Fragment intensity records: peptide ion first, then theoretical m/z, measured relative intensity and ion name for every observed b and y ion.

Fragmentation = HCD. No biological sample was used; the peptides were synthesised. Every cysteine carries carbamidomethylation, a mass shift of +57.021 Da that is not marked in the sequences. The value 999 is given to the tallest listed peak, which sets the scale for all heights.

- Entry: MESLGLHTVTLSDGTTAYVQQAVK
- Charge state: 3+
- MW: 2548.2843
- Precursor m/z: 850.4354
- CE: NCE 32
n Mass int label
1 147.113 240 y1
2 246.181 110 y2
3 261.090 350 b2
4 317.218 160 y3
5 348.122 160 b3
6 418.237 40 y7 2+
7 435.213 30 b8 2+
8 445.277 230 y4
9 535.271 80 b10 2+
10 573.336 430 y5
11 631.312 20 b6
12 672.404 619 y6
13 684.344 30 y13 2+
14 692.842 30 b13 2+
15 721.353 40 b14 2+
16 768.371 120 b7
17 835.467 999 y7
18 869.419 170 b8
19 906.504 629 y8
20 939.451 30 b18 2+
21 968.487 230 b9
22 1007.552 440 y9
23 1069.535 220 b10
24 1108.600 90 y10
25 1165.621 220 y11
26 1182.619 190 b11
27 1269.651 80 b12
28 1280.648 70 y12
29 1367.680 90 y13
30 1384.678 100 b13
31 1441.699 90 b14
32 1542.747 30 b15

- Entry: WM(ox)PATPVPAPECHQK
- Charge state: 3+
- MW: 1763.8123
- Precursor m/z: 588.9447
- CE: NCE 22
n Mass int label
1 334.122 290 b2
2 351.155 30 y5 2+
3 399.682 110 y6 2+
4 483.727 599 y8 2+
5 581.787 60 y10 2+
6 603.260 130 b5
7 632.311 40 y11 2+
8 700.312 30 b6
9 716.356 999 y13 2+
10 789.874 140 y14 2+
11 798.356 190 y6
12 799.381 240 b7
13 869.393 30 y7
14 966.446 310 y8
15 1162.567 20 y10

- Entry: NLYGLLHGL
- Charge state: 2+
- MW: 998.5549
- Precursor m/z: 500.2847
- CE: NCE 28
n Mass int label
1 189.123 10 y2
2 228.134 320 b2
3 326.182 320 y3
4 386.721 50 y7 2+
5 391.198 130 b3
6 439.266 100 y4
7 443.263 20 y8 2+
8 552.350 40 y5
9 609.372 470 y6
10 772.435 999 y7
11 885.519 30 y8

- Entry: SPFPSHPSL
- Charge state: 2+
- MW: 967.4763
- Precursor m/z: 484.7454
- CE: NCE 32
n Mass int label
1 110.071 240 imm. H
2 132.102 40 y1
3 185.092 659 b2
4 219.134 80 y2
5 316.187 470 y3
6 319.169 100 y6 2+
7 327.156 30 b6 2+
8 332.160 140 b3
9 375.682 20 b7 2+
10 392.703 50 y7 2+
11 419.198 30 b8 2+
12 429.213 10 b4
13 441.229 230 y8 2+
14 453.246 120 y4
15 540.278 90 y5
16 637.330 999 y6
17 653.304 70 b6
18 784.399 380 y7
19 881.452 20 y8

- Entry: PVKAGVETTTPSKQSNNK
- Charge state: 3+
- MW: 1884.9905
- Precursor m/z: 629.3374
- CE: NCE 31
n Mass int label
1 147.113 118 y1
2 197.128 411 b2
3 261.156 98 y2
4 325.223 157 b3
5 359.696 39 y6 2+
6 375.199 59 y3
7 391.724 59 b8 2+
8 396.261 176 b4
9 442.248 39 b9 2+
10 451.738 666 y8 2+
11 453.282 20 b5
12 462.231 157 y4
13 492.772 20 b10 2+
14 502.262 157 y9 2+
15 552.350 59 b6
16 552.786 59 y10 2+
17 590.289 157 y5
18 603.310 98 y11 2+
19 667.831 118 y12 2+
20 681.393 98 b7
21 717.365 59 y13 2+
22 718.384 98 y6
23 745.876 372 y14 2+
24 781.394 627 y15 2+
25 805.416 137 y7
26 813.428 39 b16 2+
27 845.442 999 y16 2+
28 870.450 39 b17 2+
29 883.488 59 b9
30 894.976 137 y17 2+
31 902.469 999 y8
32 984.536 98 b10
33 1003.517 157 y9
34 1104.564 98 y10
35 1205.612 78 y11
36 1334.655 39 y12

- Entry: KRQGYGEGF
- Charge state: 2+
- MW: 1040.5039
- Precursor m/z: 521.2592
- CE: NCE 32
n Mass int label
1 166.086 979 y1
2 223.108 999 y2
3 285.203 120 b2
4 345.688 60 b6 2+
5 410.209 609 b7 2+
6 438.720 529 b8 2+
7 470.283 170 b4
8 633.347 420 b5
9 690.368 360 b6
10 819.411 859 b7
11 876.432 490 b8
12 913.416 170 y8

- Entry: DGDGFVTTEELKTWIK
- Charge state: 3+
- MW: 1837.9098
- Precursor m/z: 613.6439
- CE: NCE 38
n Mass int label
1 147.113 999 y1
2 173.056 968 b2
3 260.197 288 y2
4 288.083 360 b3
5 345.104 196 b4
6 446.276 185 y3
7 523.798 72 y8 2+
8 547.324 402 y4
9 574.322 247 y9 2+
10 624.845 433 y10 2+
11 674.380 103 y11 2+
12 675.419 319 y5
13 788.503 206 y6
14 917.545 278 y7
15 1046.588 288 y8
16 1147.636 258 y9
17 1248.683 227 y10
18 1347.752 41 y11

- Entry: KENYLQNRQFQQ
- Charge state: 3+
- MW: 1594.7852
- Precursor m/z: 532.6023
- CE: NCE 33
n Mass int label
1 147.076 999 y1
2 258.145 60 b2
3 275.135 50 y2
4 324.671 20 b5 2+
5 372.188 90 b3
6 523.773 160 b8 2+
7 535.251 370 b4
8 587.802 320 b9 2+
9 648.335 210 b5
10 661.336 270 b10 2+
11 706.363 20 y5
12 725.365 180 b11 2+
13 776.394 20 b6
14 820.406 50 y6
15 948.465 20 y7

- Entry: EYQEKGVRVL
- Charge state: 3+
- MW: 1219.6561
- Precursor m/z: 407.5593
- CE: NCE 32
n Mass int label
1 132.102 80 y1
2 231.170 30 y2
3 336.232 150 y6 2+
4 387.271 270 y3
5 400.753 30 y7 2+
6 464.782 50 y8 2+
7 486.340 140 y4
8 543.361 999 y5
9 546.314 70 y9 2+
10 671.456 170 y6
11 800.499 90 y7

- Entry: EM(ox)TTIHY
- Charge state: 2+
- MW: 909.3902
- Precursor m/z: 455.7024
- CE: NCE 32
n Mass int label
1 182.081 160 y1
2 267.140 20 y4 2+
3 277.085 60 b2
4 319.140 999 y2
5 432.224 230 y3
6 533.272 320 y4
7 634.320 320 y5
8 781.355 20 y6

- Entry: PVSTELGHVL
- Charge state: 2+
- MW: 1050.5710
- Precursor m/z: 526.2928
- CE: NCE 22
n Mass int label
1 132.102 70 y1
2 197.128 519 b2
3 231.170 70 y2
4 284.160 110 b3
5 368.229 30 y3
6 385.208 30 b4
7 411.211 360 b8 2+
8 425.251 90 y4
9 460.745 679 b9 2+
10 514.251 70 b5
11 538.335 100 y5
12 627.335 60 b6
13 667.377 50 y6
14 768.425 90 y7
15 821.415 100 b8
16 855.457 999 y8
17 920.484 60 b9
18 954.525 110 y9